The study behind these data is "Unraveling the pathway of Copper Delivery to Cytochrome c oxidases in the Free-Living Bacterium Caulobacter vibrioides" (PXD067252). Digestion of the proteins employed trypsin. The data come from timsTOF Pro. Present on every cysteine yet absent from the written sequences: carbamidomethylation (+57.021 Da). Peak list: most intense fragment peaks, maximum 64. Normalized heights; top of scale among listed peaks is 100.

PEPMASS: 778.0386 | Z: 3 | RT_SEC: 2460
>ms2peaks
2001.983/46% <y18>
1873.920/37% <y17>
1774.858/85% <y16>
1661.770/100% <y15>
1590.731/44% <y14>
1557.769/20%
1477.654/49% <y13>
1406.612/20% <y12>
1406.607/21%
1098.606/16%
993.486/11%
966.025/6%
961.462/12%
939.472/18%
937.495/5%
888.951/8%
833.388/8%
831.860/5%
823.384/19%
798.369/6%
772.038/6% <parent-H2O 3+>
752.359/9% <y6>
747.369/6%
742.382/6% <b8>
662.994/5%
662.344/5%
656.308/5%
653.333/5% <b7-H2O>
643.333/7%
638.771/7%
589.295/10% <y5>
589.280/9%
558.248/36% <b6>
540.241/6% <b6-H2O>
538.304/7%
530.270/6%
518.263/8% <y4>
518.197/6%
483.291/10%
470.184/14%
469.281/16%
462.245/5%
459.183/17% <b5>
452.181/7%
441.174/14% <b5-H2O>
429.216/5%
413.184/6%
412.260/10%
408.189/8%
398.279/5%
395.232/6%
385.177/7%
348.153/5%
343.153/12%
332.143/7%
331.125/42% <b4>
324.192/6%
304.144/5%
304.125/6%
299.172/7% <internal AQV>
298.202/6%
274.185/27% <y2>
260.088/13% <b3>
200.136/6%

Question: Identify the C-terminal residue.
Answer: Arginine, R.

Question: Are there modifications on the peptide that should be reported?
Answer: No, none.

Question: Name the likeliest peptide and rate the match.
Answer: DSGAQVLAIACNTAHAYAEDVR
Confidence: confident

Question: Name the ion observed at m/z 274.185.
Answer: m/z 274.185 is labelled y2, which refers to the last 2 residues (VR), charge 1+.

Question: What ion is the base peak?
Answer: The peak at m/z 1661.770 is y15: the last 15 residues (AIACNTAHAYAEDVR), charge 1+.